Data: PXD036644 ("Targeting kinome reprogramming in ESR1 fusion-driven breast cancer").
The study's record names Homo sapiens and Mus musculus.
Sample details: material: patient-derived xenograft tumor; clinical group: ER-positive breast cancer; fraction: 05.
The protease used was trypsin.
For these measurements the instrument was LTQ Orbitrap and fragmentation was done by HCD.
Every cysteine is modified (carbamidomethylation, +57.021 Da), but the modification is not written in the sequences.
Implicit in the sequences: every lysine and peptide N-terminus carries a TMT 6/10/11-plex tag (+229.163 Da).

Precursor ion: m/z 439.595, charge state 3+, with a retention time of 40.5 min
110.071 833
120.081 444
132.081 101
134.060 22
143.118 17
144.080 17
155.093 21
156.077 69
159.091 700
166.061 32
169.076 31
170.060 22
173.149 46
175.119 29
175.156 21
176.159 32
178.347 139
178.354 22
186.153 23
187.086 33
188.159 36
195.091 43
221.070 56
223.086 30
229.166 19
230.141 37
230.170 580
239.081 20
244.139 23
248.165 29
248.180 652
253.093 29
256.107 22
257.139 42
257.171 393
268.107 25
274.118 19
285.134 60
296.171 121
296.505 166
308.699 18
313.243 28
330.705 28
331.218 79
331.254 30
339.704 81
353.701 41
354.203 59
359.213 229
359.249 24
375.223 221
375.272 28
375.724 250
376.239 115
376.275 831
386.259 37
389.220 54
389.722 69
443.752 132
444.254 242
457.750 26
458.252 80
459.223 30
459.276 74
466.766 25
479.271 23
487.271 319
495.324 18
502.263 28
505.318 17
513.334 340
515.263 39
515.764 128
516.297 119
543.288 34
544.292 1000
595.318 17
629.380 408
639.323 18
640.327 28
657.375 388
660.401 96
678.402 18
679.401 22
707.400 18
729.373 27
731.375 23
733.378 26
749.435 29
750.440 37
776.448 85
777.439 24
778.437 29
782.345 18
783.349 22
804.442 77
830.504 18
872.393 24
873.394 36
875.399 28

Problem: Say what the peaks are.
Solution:
110.071  imm. H
120.081  imm. F
230.170  cleaved tag
257.139  int(FH-CO)
257.171  y2++
285.134  int(FH)
330.705  y3++
331.218  a1+
359.213  b1+
359.249  y1-NH3+
376.275  y1+
459.276  a2+
487.271  b2+
495.324  y2-H2O+
513.334  y2+
516.297  a3+
544.292  b3+
629.380  a4+
657.375  b4+
660.401  y3+
776.448  a5+
804.442  b5+
830.504  y5+

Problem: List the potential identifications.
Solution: EQGLFHK, 99%

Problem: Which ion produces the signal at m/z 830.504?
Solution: m/z: 830.504 | Ion: y5+ | Description: the last 5 residues (GLFHK), charge 1+

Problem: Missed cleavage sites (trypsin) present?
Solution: Zero.

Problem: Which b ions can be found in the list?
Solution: b1, b2, b3, b4 and b5.